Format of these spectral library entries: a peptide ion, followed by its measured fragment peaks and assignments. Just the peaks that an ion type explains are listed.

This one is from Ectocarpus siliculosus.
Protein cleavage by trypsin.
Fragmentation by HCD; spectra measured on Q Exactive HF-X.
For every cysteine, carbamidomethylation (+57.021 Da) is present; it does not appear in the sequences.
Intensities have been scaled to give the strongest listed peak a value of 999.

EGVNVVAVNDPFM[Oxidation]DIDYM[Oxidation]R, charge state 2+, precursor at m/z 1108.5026
175.12 150 y1
186.12 152 internal VN-CO
187.07 122 b2
214.12 436 internal VN
268.13 160 b3-H2O
271.14 137 internal GVN
286.14 208 b3
313.19 277 internal VNV
370.21 189 internal GVNV
382.17 412 b4-H2O
383.15 198 b4-NH3
384.22 169 internal NVVA
400.18 609 b4
421.22 154 y3-CH4SO
471.26 340 a5
481.24 889 b5-H2O
482.23 572 b5-NH3
485.22 387 y3
499.25 854 b5
536.25 113 y4-CH4SO
580.31 230 b6-H2O
581.30 187 b6-NH3
598.32 349 b6
600.24 254 y4
649.33 122 y5-CH4SO
651.35 187 b7-H2O
652.33 270 b7-NH3
669.35 390 b7
713.33 196 y5
768.42 177 b8
1155.51 914 y9-CH4SO
1219.51 999 y9
1270.54 179 y10-CH4SO
1334.53 252 y10
1384.59 581 y11-CH4SO
1448.58 626 y11
1483.65 353 y12-CH4SO
1547.65 327 y12
1554.69 683 y13-CH4SO
1618.69 689 y13
1653.76 358 y14-CH4SO
1717.75 341 y14
Confidence in the match: 0.99

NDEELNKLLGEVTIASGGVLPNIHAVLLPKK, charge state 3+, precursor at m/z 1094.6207
226.16 177 internal PK
230.08 98 b2
359.12 97 b3
372.26 364 y3
485.35 87 y4
488.16 156 b4
598.43 69 y5
601.25 72 b5
615.39 317 y11(2+)
628.31 138 b11(2+)
671.93 175 y12(2+)
677.85 62 b12(2+)
678.34 63 b12(2+) iso1
715.29 71 b6
719.36 307 b13-H2O(2+)
728.37 166 b13(2+)
728.87 181 b13(2+) iso1
775.91 177 b14-H2O(2+)
778.49 70 y15(2+)
822.00 75 y16(2+)
843.38 74 b7
905.59 105 y8
912.47 65 b18-NH3(2+)
920.96 75 b18(2+)
921.46 108 b18(2+) iso1
956.49 153 b8
1069.55 288 b9
1088.94 138 precursor-NH3(3+)
1107.15 83 y22(2+)
1107.65 127 y22(2+) iso1
1220.24 71 y24(2+)
1220.73 137 y24(2+) iso1
1229.78 999 y11
1255.61 138 b11
1354.70 170 b12
1437.71 117 b13-H2O
1455.74 211 b13
1498.94 98 y14
1499.94 101 y14 iso1
1555.99 198 y15
1568.79 100 b14
1569.80 110 b14 iso1
1639.84 66 b15
1643.01 333 y16
1714.02 189 y17
1939.99 64 b19
2053.06 118 b20
Confidence in the match: 0.99

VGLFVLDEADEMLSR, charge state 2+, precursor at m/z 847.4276
120.08 385 imm F
157.10 51 b2
171.11 43 internal GL
175.12 85 y1
219.15 131 internal FV-CO
247.14 125 internal FV
261.16 67 internal LF
262.15 64 y2
270.18 423 b3
318.18 187 internal GLF
332.16 74 internal MLS
360.23 49 internal LFV
375.24 61 y3
389.25 261 a4
417.25 352 b4
488.32 121 a5
506.28 70 y4
516.32 86 b5
635.32 171 y5
750.34 137 y6
821.38 203 y7
932.41 60 y8-H2O
950.42 274 y8
1065.45 702 y9
1178.53 999 y10
1277.60 441 y11
1424.68 156 y12
Confidence in the match: 0.99

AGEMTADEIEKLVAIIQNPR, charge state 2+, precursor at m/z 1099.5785
175.12 111 y1
255.15 79 y2-NH3
258.11 302 b3
272.17 293 y2
369.19 75 y3-NH3
386.21 185 y3
389.15 84 b4
419.16 80 internal GEMT
472.19 101 b5-H2O
490.19 145 b5
514.27 297 y4
543.22 135 b6-H2O
561.24 79 b6
627.36 648 y5
676.26 183 b7
740.44 488 y6
761.95 115 y13(2+)
787.30 107 b8-H2O
805.30 237 b8
811.48 999 y7
854.99 85 y15(2+)
900.39 100 b9-H2O
905.51 159 y16(2+)
910.55 845 y8
918.38 230 b9
971.02 142 y17(2+)
1023.63 701 y9
1047.44 125 b10
1090.57 192 precursor-H2O(2+)
1091.07 376 precursor-NH3(2+)
1151.73 569 y10
1175.53 101 b11
1270.61 97 b12-H2O
1280.77 823 y11
1288.61 354 b12
1387.67 273 b13
1393.86 419 y12
1458.72 111 b14
1522.91 310 y13
1571.79 126 b15
1637.92 278 y14
1708.96 218 y15
1810.01 127 y16
Confidence in the match: 0.99